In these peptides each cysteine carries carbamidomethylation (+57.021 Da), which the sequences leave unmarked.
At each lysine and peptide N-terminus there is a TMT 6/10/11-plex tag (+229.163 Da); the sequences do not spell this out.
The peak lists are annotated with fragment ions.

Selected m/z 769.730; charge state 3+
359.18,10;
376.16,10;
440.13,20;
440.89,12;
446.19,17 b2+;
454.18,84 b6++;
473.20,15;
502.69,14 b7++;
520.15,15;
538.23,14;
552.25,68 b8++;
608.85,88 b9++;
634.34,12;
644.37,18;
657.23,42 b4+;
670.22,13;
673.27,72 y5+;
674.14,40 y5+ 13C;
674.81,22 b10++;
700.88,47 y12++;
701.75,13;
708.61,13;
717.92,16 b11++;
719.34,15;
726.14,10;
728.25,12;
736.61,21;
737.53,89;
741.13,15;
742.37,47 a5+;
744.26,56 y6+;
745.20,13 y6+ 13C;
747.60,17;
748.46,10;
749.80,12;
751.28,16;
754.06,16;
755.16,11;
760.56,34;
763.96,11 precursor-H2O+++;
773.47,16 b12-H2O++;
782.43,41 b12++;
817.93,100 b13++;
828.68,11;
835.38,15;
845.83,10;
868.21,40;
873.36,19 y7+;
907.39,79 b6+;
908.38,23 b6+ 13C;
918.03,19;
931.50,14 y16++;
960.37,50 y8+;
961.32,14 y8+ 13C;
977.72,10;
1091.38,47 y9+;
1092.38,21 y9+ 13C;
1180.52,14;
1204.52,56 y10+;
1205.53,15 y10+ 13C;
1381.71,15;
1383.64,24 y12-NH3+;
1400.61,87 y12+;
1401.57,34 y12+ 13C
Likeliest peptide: SEPNLHPVLMSEAPWNTR - 0.99
Modifications: only the fixed ones | Protein: Actin-like protein 6B (ACTL6B, O94805) | Position in protein: 110-127 | Taxon: Homo sapiens | Measured neutral mass: 2306.168 Da | Order not shown by the fragments: S1-E2, P3-N4, L5-H6, P14-R18

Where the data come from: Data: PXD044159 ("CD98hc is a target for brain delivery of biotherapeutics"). Taxon: Homo sapiens. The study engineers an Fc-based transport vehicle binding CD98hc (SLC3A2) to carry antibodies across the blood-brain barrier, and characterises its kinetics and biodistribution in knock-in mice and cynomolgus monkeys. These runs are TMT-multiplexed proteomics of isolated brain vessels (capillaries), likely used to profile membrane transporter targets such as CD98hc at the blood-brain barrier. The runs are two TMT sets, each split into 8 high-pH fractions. The sample was digested using trypsin. Spectra from Orbitrap Fusion, fragmentation method CID. Expect fragment mass errors of up to 0.5 m/z.